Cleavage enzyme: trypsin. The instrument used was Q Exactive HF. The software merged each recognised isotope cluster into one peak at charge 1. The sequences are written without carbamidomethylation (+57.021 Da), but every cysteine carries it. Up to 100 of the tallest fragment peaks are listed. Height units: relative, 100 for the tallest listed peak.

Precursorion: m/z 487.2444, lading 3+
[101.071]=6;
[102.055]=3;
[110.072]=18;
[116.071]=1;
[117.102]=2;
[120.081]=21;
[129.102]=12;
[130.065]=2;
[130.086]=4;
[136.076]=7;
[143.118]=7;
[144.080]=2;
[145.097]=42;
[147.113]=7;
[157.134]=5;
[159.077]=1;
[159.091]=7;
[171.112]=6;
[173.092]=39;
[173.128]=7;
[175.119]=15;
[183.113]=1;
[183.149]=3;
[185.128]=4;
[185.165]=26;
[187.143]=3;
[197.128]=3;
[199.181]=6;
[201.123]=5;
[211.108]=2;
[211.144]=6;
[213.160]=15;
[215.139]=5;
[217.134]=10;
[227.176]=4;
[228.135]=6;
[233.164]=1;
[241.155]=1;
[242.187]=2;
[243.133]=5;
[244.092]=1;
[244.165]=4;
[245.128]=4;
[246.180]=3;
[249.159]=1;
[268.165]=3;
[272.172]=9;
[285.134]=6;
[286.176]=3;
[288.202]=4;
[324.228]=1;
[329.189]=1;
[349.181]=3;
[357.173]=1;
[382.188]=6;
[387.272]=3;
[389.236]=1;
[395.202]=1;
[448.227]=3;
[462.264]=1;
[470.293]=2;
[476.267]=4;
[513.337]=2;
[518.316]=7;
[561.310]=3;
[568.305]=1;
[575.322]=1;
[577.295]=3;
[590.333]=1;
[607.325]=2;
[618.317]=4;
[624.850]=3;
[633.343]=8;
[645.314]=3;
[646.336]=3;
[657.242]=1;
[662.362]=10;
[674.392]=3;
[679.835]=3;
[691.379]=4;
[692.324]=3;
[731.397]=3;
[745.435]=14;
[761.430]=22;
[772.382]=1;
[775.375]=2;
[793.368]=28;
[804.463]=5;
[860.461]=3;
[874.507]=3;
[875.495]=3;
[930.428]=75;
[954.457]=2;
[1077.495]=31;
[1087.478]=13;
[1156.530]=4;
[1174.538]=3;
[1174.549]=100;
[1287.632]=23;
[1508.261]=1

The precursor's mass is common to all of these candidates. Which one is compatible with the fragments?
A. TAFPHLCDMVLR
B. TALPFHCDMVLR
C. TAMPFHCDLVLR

Answer: B
Tally of matched b and y ions: 9 for A, 13 for B and 6 for C.

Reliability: 0.99
Peaks accounted for:
imm H	110.072
imm F	120.081
a2	145.097
AL-CO internal	157.134
b2	173.092
y1	175.119
LP-CO internal	183.149
AL internal	185.128
VL-CO internal	185.165
LP internal	211.144
VL internal	213.160
PF-CO internal	217.134
PF internal	245.128
b3-H2O	268.165
FH internal	285.134
b3	286.176
y2	288.202
PFH internal	382.188
y3	387.272
y4	518.316
y5	633.343
PFHCD internal	657.242
y11^2+	679.835
y6	793.368
y7	930.428
y8	1077.495
y9-H2O	1156.530
y9	1174.549
y10	1287.632